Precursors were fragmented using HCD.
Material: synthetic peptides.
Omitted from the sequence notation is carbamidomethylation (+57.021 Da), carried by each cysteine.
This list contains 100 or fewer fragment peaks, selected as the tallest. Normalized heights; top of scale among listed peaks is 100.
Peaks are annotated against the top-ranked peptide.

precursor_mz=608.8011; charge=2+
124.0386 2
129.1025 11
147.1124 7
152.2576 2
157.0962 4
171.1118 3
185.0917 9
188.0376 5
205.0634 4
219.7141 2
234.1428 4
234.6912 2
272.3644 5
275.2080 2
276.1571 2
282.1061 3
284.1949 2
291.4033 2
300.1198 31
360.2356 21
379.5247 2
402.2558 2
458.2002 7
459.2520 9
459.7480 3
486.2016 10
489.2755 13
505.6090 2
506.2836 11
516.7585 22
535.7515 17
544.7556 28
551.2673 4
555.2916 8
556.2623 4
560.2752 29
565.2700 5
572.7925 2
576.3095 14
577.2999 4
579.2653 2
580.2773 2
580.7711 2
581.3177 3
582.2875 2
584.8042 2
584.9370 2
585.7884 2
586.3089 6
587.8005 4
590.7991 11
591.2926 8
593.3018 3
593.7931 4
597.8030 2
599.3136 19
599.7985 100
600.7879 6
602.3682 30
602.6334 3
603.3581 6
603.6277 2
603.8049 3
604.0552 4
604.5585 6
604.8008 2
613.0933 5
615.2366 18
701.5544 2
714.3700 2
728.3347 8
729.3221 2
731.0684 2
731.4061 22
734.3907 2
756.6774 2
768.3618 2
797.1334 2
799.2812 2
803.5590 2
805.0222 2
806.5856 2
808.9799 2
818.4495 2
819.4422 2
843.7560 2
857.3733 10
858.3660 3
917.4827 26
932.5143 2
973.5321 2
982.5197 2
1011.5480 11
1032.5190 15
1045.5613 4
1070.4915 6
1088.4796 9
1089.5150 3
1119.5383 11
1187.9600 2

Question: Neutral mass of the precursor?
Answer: The value is 1215.588 Da, the product of (m/z − 1.00728) and 2.

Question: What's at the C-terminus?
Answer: It is lysine (K).

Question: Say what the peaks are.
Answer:
y1-H2O: 129.1025
y1: 147.1124
a2: 157.0962
b2: 185.0917
b3-H2O: 282.1061
b3: 300.1198
y3: 360.2356
y7++: 459.2520
b4: 486.2016
y4: 489.2755
y8++: 516.7585
b9++: 535.7515
y9-H2O++: 551.2673
y9++: 560.2752
p-H2O++: 599.7985
y5: 602.3682
b5: 615.2366
y6-NH3: 714.3700
b6: 728.3347
y6: 731.4061
b7: 857.3733
y7: 917.4827
y8: 1032.5190
b9: 1070.4915
y9: 1119.5383

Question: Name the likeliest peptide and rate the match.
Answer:
#1 PSDWELEGRK (prob. 99%)